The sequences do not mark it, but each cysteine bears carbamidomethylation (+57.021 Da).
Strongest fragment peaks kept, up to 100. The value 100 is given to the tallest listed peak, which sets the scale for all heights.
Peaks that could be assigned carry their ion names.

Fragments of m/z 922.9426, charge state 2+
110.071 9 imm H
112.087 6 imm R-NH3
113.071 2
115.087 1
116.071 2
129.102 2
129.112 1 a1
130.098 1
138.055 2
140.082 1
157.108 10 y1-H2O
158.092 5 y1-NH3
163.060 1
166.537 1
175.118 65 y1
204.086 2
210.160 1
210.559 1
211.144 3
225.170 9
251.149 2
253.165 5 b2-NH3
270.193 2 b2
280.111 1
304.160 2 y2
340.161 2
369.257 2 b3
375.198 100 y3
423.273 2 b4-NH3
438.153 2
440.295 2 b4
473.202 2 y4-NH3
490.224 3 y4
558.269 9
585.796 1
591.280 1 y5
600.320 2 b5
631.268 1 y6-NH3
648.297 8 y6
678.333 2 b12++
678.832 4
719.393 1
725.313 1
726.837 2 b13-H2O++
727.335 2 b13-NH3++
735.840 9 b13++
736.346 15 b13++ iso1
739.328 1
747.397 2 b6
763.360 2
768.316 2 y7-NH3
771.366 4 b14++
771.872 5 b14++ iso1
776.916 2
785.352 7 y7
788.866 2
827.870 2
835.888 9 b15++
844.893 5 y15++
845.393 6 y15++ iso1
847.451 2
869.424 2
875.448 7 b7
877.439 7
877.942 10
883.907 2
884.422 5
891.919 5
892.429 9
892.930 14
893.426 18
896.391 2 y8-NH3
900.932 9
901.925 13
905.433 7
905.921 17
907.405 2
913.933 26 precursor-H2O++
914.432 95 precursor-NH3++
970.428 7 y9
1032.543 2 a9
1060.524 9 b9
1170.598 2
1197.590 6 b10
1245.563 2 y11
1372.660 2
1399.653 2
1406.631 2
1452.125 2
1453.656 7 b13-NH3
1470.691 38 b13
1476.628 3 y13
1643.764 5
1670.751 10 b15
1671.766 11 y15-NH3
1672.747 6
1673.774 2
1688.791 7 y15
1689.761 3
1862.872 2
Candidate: RLVACFQGQHGTDAER
Estimated probability: 99%
Mods: only the fixed ones; Calculated mass: 1843.8748 Da; Mass error: -2.2 ppm; Share of listed intensity explained: 72%; Bond coverage: 14 of 15; Species: Homo sapiens; Observed mass: 1843.871 Da; Residues whose order the peaks leave open: G8-Q9

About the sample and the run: The sample comes from Homo sapiens. Recorded for this sample: run type: fraction series; strain: MHCC97H; material: cells; health: hepatocellular carcinoma; method: Q Exactive, data-dependent LC-MS/MS. Fragmentation was done with HCD.